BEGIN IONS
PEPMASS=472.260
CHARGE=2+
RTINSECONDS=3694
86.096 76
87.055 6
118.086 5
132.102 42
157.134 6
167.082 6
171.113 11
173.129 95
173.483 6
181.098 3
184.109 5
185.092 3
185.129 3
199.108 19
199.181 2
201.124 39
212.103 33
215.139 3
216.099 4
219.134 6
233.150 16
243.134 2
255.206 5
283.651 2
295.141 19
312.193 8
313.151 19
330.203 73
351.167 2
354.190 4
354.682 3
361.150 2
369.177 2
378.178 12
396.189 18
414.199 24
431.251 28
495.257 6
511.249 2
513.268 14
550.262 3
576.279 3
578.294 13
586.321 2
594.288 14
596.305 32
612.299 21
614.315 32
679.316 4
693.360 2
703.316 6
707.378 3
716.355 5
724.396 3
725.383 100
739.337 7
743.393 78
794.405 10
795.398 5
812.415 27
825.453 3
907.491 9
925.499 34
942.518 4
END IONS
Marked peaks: 132.102 (y1); 233.150 (y2); 330.203 (y3); 431.251 (y4); 743.393 (y7); 201.124 (b2); 513.268 (b5); 614.315 (b6); 812.415 (b8); 215.139 (y2-H2O); 312.193 (y3-H2O); 725.383 (y7-H2O); 495.257 (b5-H2O); 596.305 (b6-H2O); 693.360 (b7-H2O); 794.405 (b8-H2O); 173.129 (a2); 586.321 (a6); 171.113 (internal TP-CO); 181.098 (internal TP-H2O); 184.109 (internal PN-CO); 199.108 (internal TP); 212.103 (internal PN); 216.099 (internal NT); 295.141 (internal PNT-H2O); 313.151 (internal PNT); 414.199 (internal PNTT); 511.249 (internal PNTTP); 612.299 (internal PNTTPT); 86.096 (immonium L/I); 87.055 (immonium N)
Candidate: SLPNTTPTI
Confidence in the match: 0.99
PTMs: none
Molecular formula: C41H70N10O15
Theoretical neutral mass: 942.5022 Da
Matched intensity: 81%
Cleavages seen: 5 of 8
Source protein: Proteasome activator complex subunit 4 (PSME4, Q14997)
Observed mass: 942.505 Da
Order not shown by the fragments: S1-L2, P3-T5

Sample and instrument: The sample originates from Homo sapiens. Experimental condition: run type: fraction series; strain: SK-N-MC expressing HLA-A*02:01; material: cells; health: Ewing sarcoma; treatment: untreated; extract: HLA class I peptides (bb7.2 immunoprecipitation); fraction: 6. No protease digestion was performed before the peptides were measured. Instrument for these spectra: Orbitrap Fusion.